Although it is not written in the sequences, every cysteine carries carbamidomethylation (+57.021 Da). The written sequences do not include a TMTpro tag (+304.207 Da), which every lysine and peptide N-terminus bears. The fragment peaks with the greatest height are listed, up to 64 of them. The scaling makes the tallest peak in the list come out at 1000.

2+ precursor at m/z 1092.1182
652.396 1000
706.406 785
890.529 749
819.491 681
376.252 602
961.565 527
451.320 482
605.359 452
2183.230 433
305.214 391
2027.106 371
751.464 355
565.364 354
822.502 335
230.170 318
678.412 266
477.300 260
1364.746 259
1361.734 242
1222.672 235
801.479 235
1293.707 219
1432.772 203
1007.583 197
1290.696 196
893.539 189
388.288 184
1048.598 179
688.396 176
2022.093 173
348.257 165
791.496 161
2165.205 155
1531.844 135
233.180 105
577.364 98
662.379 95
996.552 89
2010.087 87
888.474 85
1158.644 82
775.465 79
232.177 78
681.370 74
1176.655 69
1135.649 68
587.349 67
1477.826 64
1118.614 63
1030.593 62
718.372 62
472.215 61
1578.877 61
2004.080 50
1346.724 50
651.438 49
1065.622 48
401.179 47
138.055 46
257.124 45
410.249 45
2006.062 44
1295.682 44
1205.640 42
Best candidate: ATQTIAASQNAAVSNK, probability 0.99
PTMs: only the fixed ones
Elemental formula: C80[13C]14H161N23[15N]4O31
Theoretical neutral mass: 2182.2203 Da
Precursor error: +0.7 ppm
Share of listed intensity explained: 83%
Peptide ends: one end was not made by the enzyme
Ions assigned:
652.40,y3
706.41,b4
890.53,b6
819.49,b5
376.25,b1
961.57,b7
451.32,y1
605.36,b3
2183.23,precursor
305.21,tag ion
751.46,y4
565.36,y2
822.50,y5
678.41,a4
477.30,b2
1364.75,y11
1361.73,b11
1222.67,y9
801.48,b5-H2O
1293.71,y10
1432.77,b12
1007.58,y7
1290.70,b10
893.54,y6
1048.60,b8
688.40,b4-H2O
348.26,a1
791.50,a5
1531.84,b13
577.36,a3
1158.64,b9-H2O
1176.66,b9
1135.65,y8
587.35,b3-H2O
1477.83,y12
1118.61,y8-NH3
1030.59,b8-H2O
1578.88,y13
1346.72,y11-H2O
401.18,int ASQN
257.12,int NAA
1205.64,y9-NH3

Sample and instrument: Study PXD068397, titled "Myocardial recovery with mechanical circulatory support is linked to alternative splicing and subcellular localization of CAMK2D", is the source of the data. Taxon: Homo sapiens. Digestion was done with trypsin. MS used: Q Exactive HF-X. Fragment m/z values are singly charged equivalents where a charge could be assigned, and as recorded otherwise.